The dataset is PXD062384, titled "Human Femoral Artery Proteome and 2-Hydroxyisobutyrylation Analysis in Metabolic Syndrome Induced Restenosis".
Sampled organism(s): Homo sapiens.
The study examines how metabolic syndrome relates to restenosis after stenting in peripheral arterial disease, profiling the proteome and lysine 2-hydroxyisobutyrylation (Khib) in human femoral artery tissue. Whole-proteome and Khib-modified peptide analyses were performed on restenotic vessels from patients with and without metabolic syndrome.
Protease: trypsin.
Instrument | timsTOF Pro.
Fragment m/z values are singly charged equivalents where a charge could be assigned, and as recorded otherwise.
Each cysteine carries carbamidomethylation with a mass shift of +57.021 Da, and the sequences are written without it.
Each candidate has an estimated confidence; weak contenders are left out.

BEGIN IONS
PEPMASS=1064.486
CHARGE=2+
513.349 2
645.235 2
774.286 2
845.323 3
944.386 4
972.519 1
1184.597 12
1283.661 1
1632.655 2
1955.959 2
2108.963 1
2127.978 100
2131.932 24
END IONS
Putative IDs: {"GDVEEDEAVPDSEQDIKPR": "fairly high, 90%"}
PTMs: none | Formula: C87H138N24O38 | Intensity explained: 82% | Cleavages seen: 6 of 18 | Source protein: Transportin-2 (TNPO2, O14787) | Position in protein: 318-336 | Precursor neutral mass: 2126.957 Da
Assigned peaks: y4 = 513.349, y8 = 972.519, y10 = 1184.597, y11 = 1283.661, b6 = 645.235, b7 = 774.286, b8 = 845.323, b9 = 944.386, prec = 2127.978